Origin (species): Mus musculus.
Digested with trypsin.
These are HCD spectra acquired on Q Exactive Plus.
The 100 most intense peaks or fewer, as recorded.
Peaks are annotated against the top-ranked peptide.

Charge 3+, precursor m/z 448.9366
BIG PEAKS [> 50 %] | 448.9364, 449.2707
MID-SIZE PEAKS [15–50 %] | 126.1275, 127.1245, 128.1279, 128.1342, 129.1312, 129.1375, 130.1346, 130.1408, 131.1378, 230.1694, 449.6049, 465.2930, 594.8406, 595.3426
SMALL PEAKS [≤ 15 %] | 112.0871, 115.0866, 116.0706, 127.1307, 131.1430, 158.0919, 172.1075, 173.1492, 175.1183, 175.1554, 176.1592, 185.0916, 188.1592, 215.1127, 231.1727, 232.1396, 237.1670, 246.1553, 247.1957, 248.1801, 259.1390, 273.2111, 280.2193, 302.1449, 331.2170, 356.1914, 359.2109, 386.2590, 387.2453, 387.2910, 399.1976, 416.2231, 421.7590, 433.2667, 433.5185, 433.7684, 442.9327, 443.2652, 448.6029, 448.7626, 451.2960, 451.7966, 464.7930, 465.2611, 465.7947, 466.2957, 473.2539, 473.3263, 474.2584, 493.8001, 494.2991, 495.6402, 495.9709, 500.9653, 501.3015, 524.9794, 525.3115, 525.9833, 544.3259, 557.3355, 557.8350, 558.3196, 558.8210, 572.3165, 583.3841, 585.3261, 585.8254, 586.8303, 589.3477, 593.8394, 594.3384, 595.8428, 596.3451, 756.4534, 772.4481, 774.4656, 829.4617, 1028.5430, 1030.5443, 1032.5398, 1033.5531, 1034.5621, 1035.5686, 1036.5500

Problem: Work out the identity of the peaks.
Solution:
- 175.12: y1+ +R
- 232.14: y2+ +G
- 416.22: y4+ +PS
- 387.25: y5++ +K[TMT6plex]
- 493.80: y7++ +NV
- 359.21: b1+ +[TMT6plex]-E
- 473.25: b2+ +N
- 572.32: b3+ +V
- 465.29: b4++ +K[TMT6plex]
- 557.34: b6++ +PS
- 158.09: y1-NH3+
- 215.11: y2-NH3+
- 302.14: y3-NH3+
- 399.20: y4-NH3+
- 756.45: y5-NH3+
- 331.22: a1+
- 544.33: a3+
- 442.93: prec-H2O+++
- 443.27: prec-NH3+++
- 448.94: prec+++
- 112.09: immonium R-NH3
- 230.17: intact tag
- 126.13: reporter
- 127.12: reporter
- 127.13: reporter
- 128.13: reporter
- 128.13: reporter
- 129.13: reporter
- 129.14: reporter
- 130.13: reporter
- 130.14: reporter
- 131.14: reporter
- 131.14: reporter
- 231.17: intact tag isotope
- 449.27: prec+++ isotope
- 449.60: prec+++ 2nd isotope
- 465.79: b4++ isotope
- 466.30: b4++ 2nd isotope
- 474.26: b2+ isotope
- 494.30: y7++ isotope
- 557.84: b6++ isotope

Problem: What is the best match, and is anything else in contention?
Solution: [TMT6plex]-ENVK[TMT6plex]PSGR
Conf.: 99%
Close rivals: nothing close

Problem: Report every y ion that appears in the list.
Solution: y1, y2, y4, y5 and y7.